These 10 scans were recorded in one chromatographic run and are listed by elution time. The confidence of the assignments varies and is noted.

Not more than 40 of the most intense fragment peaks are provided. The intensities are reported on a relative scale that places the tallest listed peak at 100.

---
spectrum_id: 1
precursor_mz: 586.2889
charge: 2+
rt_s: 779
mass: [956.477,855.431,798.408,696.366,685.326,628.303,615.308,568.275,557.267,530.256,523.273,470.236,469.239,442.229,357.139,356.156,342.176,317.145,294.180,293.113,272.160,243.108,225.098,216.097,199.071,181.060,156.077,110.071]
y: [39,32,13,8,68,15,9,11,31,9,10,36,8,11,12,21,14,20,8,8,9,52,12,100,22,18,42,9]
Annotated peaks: y1 at 156.077, y2 at 243.108, y3 at 342.176, y5 at 470.236, y6 at 557.267, y7 at 628.303, y8 at 685.326, y9 at 798.408, y10 at 855.431, y11 at 956.477, b2 at 216.097, b3 at 317.145, b7 at 615.308, y2-H2O at 225.098, b2-NH3 at 199.071, b4-H2O at 356.156, b4-NH3 at 357.139, b5-H2O at 469.239, internal-TGL at 272.160, H immonium at 110.071
Proposed sequence: SQTGLGASGAVSH (confident)

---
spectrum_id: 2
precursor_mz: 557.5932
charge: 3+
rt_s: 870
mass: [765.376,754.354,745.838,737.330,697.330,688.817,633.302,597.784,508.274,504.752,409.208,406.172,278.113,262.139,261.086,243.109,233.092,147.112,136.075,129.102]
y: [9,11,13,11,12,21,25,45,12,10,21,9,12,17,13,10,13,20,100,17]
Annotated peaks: y1 at 147.112, y2 at 262.139, y3 at 409.208, y4 at 508.274, y6 at 765.376, y8^2 at 504.752, y10^2 at 597.784, y11^2 at 633.302, y12^2 at 697.330, y13^2 at 754.354, b2 at 278.113, b3 at 406.172, y1-H2O at 129.102, y12-NH3^2 at 688.817, y13-NH3^2 at 745.838, b2-NH3 at 261.086, internal-NQ at 243.109, Y immonium at 136.075
Proposed sequence: YNQAGEDKEQVFDK (confident)

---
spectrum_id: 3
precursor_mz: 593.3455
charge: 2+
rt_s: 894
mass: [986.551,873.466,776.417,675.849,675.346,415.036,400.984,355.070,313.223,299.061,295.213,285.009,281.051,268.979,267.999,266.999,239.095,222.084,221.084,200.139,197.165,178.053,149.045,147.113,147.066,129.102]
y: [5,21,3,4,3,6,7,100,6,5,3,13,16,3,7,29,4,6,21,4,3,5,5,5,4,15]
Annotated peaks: y1 at 147.113, y8 at 776.417, y9 at 873.466, y10 at 986.551, b2 at 200.139, b3 at 313.223, y1-H2O at 129.102, b3-H2O at 295.213
Proposed sequence: KALPADASITAK (probable)

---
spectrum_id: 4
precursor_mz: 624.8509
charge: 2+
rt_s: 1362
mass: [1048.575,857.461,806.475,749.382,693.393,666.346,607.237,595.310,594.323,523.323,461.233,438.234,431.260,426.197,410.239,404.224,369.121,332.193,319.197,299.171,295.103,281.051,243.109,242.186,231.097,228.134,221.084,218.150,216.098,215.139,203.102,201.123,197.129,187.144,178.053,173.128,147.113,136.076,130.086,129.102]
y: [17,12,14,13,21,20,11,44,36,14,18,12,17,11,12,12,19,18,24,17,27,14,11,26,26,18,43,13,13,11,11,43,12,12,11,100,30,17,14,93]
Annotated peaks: y1 at 147.113, y3 at 332.193, y4 at 431.260, y5 at 594.323, y6 at 693.393, y7 at 806.475, y10 at 1048.575, b2 at 201.123, y1-H2O at 129.102, y1-NH3 at 130.086, b5-NH3 at 426.197, a2 at 173.128, internal-AGN at 243.109, Y immonium at 136.076
Proposed sequence: SIAGNLVYVQGK (confident)

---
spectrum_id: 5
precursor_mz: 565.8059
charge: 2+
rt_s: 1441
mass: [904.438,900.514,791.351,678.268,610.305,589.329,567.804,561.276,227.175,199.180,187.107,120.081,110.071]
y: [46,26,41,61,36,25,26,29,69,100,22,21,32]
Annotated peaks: y6 at 678.268, y7 at 791.351, y8 at 904.438, b2 at 227.175, a2 at 199.180
Proposed sequence: ILLIDDDSAR (probable)

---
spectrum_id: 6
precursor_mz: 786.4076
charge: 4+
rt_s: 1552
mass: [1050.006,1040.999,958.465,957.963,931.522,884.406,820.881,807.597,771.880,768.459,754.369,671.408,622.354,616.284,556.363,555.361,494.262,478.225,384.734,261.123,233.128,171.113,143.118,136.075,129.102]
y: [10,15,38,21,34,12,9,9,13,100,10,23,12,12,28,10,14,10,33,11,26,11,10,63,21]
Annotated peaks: y6 at 671.408, y7 at 768.459, y7^2 at 384.734, y8 at 931.522, b15^2 at 771.880, b19^2 at 957.963, b21^2 at 1050.006, y1-H2O at 129.102, b21-H2O^2 at 1040.999, internal-YP-CO at 233.128, internal-YP at 261.123, internal-PPAEV at 494.262, internal-PPAEVK at 622.354, Y immonium at 136.075, b19^2+i at 958.465
Proposed sequence: FPNGNQAATALVDKDISGDPSIYPPAEVKK (possible)

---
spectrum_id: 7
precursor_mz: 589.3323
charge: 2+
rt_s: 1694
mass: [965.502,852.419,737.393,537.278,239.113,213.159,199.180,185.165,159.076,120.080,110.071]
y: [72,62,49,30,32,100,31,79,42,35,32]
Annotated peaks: y5 at 537.278, y7 at 737.393, y8 at 852.419, y9 at 965.502, b2 at 213.159, a2 at 185.165, F immonium at 120.080
Proposed sequence: VLIDSLGAFSR (probable)

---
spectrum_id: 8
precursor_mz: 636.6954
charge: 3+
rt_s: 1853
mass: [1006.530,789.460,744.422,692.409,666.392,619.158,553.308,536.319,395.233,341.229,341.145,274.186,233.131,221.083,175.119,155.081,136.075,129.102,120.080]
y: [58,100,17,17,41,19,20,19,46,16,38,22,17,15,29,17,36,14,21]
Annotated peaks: y1 at 175.119, y4 at 536.319, y6 at 692.409, y7 at 789.460, y7^2 at 395.233, b3 at 341.229, b5 at 553.308, b6 at 666.392, b10 at 1006.530, internal-PG at 155.081, internal-PGAD at 341.145, F immonium at 120.080
Proposed sequence: ALRPDIPGADLPGVFTLR (probable)

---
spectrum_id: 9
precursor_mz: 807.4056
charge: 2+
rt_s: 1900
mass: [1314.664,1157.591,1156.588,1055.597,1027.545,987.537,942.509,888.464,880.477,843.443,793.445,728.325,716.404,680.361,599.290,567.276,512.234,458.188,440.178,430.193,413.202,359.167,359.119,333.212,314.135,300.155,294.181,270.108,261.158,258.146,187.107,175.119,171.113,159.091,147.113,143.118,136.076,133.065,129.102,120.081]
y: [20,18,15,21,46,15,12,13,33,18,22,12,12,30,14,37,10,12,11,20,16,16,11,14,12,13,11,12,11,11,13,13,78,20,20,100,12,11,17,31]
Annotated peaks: y1 at 147.113, y2 at 294.181, y5 at 567.276, y6 at 680.361, y7 at 793.445, y8 at 880.477, y9 at 1027.545, y10 at 1156.588, y12 at 1314.664, b2 at 171.113, b3 at 300.155, y1-H2O at 129.102, a2 at 143.118, F immonium at 120.081, y10+i at 1157.591
Proposed sequence: AVEGTEFSILSDAFK (confident)

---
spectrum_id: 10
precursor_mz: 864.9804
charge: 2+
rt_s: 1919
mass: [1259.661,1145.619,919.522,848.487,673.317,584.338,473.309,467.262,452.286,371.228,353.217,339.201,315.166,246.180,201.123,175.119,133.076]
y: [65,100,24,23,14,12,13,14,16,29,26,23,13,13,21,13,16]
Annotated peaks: y2 at 246.180, y4 at 473.309, y7 at 848.487, y8 at 919.522, y10 at 1145.619, y11 at 1259.661, b4 at 371.228, b6 at 584.338, b4-H2O at 353.217, b5-H2O at 452.286, internal-VT at 201.123, internal-TVN at 315.166, internal-PEALFD at 673.317
Proposed sequence: IGVTVNPEALFDVQVK (possible); or LGVTVNPEALFDVQVK (possible)

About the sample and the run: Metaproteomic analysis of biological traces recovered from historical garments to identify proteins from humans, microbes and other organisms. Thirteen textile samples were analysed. Sample details: material: biological traces on historical clothing; extract: SDS-PAGE single band, trypsin digest. enzyme=trypsin. The instrument in this experiment was Orbitrap Astral.